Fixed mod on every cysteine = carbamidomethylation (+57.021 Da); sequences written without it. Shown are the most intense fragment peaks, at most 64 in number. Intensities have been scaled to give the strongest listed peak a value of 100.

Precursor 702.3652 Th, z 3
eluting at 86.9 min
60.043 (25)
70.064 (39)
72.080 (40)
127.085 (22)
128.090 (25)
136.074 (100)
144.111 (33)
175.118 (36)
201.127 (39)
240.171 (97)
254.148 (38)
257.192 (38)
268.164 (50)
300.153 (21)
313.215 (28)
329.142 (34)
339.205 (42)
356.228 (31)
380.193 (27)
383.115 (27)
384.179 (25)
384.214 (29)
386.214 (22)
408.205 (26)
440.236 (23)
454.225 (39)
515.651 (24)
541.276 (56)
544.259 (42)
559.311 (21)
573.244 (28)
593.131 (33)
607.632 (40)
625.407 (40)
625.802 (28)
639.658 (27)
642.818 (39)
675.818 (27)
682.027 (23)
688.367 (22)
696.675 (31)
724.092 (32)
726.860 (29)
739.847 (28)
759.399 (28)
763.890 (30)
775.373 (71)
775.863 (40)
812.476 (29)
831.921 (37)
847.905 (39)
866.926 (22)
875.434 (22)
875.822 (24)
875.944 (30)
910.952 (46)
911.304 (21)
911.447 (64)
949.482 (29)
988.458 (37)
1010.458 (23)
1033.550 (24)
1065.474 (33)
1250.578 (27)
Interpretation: K(carb)LASLAEVYVNDAFGTAHR
Confidence in the match: 90%
Runners-up: none in contention
Molecular formula: C93H145N27O29; Backbone bonds with an ion: 11 of 18; Source protein: Phosphoglycerate kinase (L484_003013, W9QWX1); Precursor neutral mass: 2104.074 Da; Order not shown by the fragments: K1-L2, E7-V8, N11-D12, A13-F14, G15-H18
Labelled peaks: {"60.043": "S immonium", "72.080": "V immonium", "136.074": "Y immonium", "144.111": "a1", "175.118": "y1", "257.192": "a2", "268.164": "b2-17", "300.153": "internal-AEV", "329.142": "internal-VND", "339.205": "b3-17", "356.228": "b3", "380.193": "y7^2", "541.276": "y5", "544.259": "y10^2", "559.311": "b10^2", "607.632": "y17^3", "625.802": "y11^2", "696.675": "parent-17^3", "739.847": "y13^2", "759.399": "y7", "775.373": "y14^2", "831.921": "y15^2", "866.926": "y16-17^2", "875.434": "y16^2", "910.952": "y17^2", "911.447": "y17^2 isotope", "988.458": "y9", "1250.578": "y11"}

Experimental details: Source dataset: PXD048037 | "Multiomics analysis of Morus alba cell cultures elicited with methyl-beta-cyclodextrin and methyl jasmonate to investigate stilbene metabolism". The sample was prepared from Morus alba. Experimental condition: material: suspension culture cells; extract: total protein, phenol extraction, tryptic digest. Proteolysis: trypsin. Instrument: 6550 iFunnel Q-TOF LC/MS (fragmentation by CID).